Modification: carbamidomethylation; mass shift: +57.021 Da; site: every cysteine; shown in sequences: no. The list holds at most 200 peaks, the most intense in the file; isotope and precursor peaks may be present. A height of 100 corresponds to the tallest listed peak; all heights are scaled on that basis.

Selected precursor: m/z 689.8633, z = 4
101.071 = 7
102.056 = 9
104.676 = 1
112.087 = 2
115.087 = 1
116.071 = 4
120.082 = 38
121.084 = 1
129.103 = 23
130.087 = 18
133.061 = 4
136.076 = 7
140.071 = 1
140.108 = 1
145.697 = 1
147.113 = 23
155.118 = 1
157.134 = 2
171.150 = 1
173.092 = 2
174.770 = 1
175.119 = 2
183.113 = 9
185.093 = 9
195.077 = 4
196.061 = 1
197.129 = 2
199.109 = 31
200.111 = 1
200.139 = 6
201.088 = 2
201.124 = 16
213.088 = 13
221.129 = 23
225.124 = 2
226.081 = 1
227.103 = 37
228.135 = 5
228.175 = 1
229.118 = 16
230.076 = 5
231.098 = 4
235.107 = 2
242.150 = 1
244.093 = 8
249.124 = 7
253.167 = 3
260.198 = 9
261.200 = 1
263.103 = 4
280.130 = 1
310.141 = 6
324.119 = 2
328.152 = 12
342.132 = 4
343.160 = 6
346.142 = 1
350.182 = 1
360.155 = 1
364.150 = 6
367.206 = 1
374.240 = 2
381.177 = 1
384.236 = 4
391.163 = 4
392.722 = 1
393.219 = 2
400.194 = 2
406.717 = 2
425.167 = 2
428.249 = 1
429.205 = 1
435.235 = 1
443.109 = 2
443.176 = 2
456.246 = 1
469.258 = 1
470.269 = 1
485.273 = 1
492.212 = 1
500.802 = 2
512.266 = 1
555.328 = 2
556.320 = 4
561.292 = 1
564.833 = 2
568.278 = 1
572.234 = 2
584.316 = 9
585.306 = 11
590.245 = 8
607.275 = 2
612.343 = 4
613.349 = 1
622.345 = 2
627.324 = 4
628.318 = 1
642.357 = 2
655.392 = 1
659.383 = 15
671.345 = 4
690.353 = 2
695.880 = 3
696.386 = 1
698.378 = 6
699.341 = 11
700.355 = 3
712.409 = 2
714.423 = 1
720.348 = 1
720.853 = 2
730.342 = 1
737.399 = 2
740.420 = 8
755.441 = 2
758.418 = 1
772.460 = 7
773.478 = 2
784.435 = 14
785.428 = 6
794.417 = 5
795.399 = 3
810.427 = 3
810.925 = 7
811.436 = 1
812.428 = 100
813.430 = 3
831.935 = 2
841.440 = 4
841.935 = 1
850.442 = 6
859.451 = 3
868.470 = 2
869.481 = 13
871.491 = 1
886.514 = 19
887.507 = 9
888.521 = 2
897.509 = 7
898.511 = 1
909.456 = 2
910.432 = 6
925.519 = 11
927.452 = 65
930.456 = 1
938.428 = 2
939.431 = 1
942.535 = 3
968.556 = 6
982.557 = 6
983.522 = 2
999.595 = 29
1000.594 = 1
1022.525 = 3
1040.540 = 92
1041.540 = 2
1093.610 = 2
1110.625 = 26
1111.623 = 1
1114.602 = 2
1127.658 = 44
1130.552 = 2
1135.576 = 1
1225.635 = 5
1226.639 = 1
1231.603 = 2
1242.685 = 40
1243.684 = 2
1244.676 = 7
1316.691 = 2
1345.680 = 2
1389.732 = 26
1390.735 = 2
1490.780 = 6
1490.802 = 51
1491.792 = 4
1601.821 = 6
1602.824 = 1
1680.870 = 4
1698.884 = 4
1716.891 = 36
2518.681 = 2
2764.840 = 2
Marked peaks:
- imm(Q), 101.07
- imm(E), 102.06
- imm(R-NH3), 112.09
- imm(F), 120.08
- imm(F) M+1, 121.08
- y1-H2O+, 129.10
- y1-NH3+, 130.09
- y1+, 147.11
- internal AE-CO, 173.09
- internal DP-CO, 185.09
- internal PE-CO, 199.11
- internal PE-CO M+1, 200.11
- internal NL-CO, 200.14
- internal AE, 201.09
- a2+, 201.12
- internal DP, 213.09
- internal TF-CO, 221.13
- internal PE, 227.10
- internal NL, 228.14
- b2+, 229.12
- internal DN, 230.08
- internal ET, 231.10
- internal FD-CO, 235.11
- internal QL, 242.15
- internal DQ, 244.09
- internal TF, 249.12
- y2+, 260.20
- y2+ M+1, 261.20
- internal FD, 263.10
- internal PET-H2O, 310.14
- internal DPE-H2O, 324.12
- internal PET, 328.15
- internal DPE, 342.13
- b3+, 343.16
- internal TFD-H2O, 346.14
- internal TFD, 364.15
- y3+, 374.24
- internal NLR, 384.24
- internal FDQ, 391.16
- internal REN, 400.19
- b7++, 406.72
- a4+, 428.25
- internal DPET, 443.18
- b4+, 456.25
- y4-H2O+, 485.27
- internal TFDQ, 492.21
- b9-NH3++, 512.27
- y9-H2O++, 555.33
- internal PETFD, 590.25
- b5+, 612.34
- b5+ M+1, 613.35
- y5-NH3+, 642.36
- y5+, 659.38
- y12-NH3++, 737.40
- y6-NH3+, 755.44
- y6+, 772.46
- a7+, 784.44
- b7-H2O+, 794.42
- b7-NH3+, 795.40
- y13++, 810.43
- b7+, 812.43
- b7+ M+1, 813.43
- y14-NH3++, 850.44
- y7-NH3+, 869.48
- y7+, 886.51
- b8+, 925.52
- b16-NH3++, 927.45
- y8-NH3+, 982.56
- y8+, 999.60
- y8+ M+1, 1000.59
- b9-H2O+, 1022.53
- b9+, 1040.54
- b9+ M+1, 1041.54
- y9-NH3+, 1110.63
- y9-NH3+ M+1, 1111.62
- y9+, 1127.66
- y10+, 1242.69
- y10+ M+1, 1243.68
- y12+, 1490.80
- y12+ M+1, 1491.79
- y13-H2O+, 1601.82
- y13-H2O+ M+1, 1602.82
- y14-H2O+, 1698.88
- y14+, 1716.89
Plausible peptides:
- IDNLRAEIDPETFDQLNIRENIK, high
Formula: C119H194N34O41 | Precursor mass error: +3.6 ppm | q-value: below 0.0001 | From protein: Cytoplasmic filament protein A (cfpA, Q9RR47) | Residues: 303-325 | Neutral mass: 2755.424 Da | Residues whose order the peaks leave open: I1-D2, A6-E7, T12-F13, R19-E20

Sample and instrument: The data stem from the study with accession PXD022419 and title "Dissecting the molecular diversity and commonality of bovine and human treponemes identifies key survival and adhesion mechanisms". Recorded for this sample: material: cell pellet. Digestion: trypsin. MS used: Q Exactive.